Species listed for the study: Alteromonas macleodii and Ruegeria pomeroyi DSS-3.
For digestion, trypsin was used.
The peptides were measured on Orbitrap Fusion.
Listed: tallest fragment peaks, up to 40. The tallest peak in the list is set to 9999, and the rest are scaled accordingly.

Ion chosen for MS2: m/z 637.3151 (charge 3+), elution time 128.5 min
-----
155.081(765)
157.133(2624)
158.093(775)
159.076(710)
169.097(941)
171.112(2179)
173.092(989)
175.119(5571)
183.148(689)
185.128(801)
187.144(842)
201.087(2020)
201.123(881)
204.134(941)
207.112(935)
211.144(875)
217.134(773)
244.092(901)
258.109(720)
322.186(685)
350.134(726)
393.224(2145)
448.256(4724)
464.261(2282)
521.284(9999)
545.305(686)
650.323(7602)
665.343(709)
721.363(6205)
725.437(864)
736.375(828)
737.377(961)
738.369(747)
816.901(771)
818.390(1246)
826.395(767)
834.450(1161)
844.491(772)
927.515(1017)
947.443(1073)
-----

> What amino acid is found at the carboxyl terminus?
R (arginine).

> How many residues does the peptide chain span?
Number of residues: 18.

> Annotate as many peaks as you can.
{"y_1": 175.119, "y_2": 322.186, "y_3": 393.224, "y_4": 464.261, "y_5": 521.284, "y_6": 650.323, "y_7": 721.363, "y_8": 834.450, "b_8": 818.390, "b_9": 947.443, "y_1-NH3": 158.093, "int(LA-CO)": 157.133, "int(GT)": 159.076, "int(EA-CO)": 173.092, "int(LA)": 185.128, "int(EA)": 201.087, "int(NE)": 244.092, "int(AEG)": 258.109}

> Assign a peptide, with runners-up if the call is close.
  VGTFVNEAEELAEGAAFR	99%

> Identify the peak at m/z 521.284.
m/z 521.284 is identified as y_5, representing the last 5 residues (GAAFR), charge 1+.

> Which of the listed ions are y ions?
y1, y2, y3, y4, y5, y6, y7 and y8.